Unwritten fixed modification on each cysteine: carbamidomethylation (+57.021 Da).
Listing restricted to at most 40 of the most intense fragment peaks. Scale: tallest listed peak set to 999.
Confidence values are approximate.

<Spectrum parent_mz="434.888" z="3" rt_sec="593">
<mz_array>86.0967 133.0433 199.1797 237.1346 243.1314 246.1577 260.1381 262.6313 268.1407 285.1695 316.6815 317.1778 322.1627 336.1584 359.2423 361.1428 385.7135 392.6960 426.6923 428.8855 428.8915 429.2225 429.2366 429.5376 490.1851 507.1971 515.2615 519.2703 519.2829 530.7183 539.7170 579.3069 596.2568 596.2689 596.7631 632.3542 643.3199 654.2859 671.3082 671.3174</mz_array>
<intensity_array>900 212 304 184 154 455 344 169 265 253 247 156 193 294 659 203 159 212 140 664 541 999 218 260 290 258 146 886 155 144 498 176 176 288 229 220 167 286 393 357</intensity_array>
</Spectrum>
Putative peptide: not identified

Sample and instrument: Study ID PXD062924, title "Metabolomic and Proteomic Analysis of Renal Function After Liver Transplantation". In terms of species, the sample is from Homo sapiens. Serum from liver transplant recipients with normal or impaired kidney function after transplantation, plus one patient whose kidney function recovered, was profiled by untargeted metabolomics and proteomics at 2 and 5 weeks post-transplant. The runs deposited here are repeated iterative MS/MS acquisitions of a pooled, albumin and immunoglobulin depleted serum digest used for peptide identification. The protease here was trypsin. Acquired with CID fragmentation.